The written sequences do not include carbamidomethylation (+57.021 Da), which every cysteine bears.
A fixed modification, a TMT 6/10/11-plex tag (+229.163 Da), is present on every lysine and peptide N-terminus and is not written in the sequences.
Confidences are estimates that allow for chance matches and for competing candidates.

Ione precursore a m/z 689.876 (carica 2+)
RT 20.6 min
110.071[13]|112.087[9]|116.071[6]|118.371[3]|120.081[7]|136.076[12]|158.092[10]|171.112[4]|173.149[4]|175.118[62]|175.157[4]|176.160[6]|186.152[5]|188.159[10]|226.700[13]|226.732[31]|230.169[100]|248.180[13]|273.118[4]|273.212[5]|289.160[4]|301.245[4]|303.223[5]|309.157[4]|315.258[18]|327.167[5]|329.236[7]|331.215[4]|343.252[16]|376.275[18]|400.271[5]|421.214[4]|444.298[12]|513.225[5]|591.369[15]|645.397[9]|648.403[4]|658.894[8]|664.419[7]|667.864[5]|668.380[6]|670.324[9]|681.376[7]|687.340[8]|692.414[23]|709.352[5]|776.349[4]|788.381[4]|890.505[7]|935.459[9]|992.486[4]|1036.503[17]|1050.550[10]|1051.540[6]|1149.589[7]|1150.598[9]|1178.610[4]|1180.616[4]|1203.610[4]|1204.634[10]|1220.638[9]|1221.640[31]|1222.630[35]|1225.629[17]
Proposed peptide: LTFTPTQADR (confidence 0.99)
Modified residues: only the fixed ones; Explained intensity: 51%; Bonds covered: 6 of 9; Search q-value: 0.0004
Peak labels: 175.118 -> y_1 | 687.340 -> y_6 | 788.381 -> y_7 | 935.459 -> y_8 | 1036.503 -> y_9 | 343.252 -> b_1 | 444.298 -> b_2 | 591.369 -> b_3 | 692.414 -> b_4 | 890.505 -> b_6 | 1204.634 -> b_9 | 158.092 -> y_1-NH3 | 273.118 -> y_2-NH3 | 670.324 -> y_6-NH3 | 315.258 -> a_1 | 664.419 -> a_4 | 681.376 -> precursor-NH3^2 | 309.157 -> int. PTQ-H2O | 327.167 -> int. PTQ | 513.225 -> int. PTQAD | 112.087 -> Imm-R-NH3 | 120.081 -> Imm-F | 230.169 -> intact tag

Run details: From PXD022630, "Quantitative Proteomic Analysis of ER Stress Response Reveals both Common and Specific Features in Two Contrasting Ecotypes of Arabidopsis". Origin (species): Arabidopsis thaliana. Experimental condition: material: whole seedlings. Digestion was done with trypsin. Fragmentation by HCD; spectra measured on Q Exactive.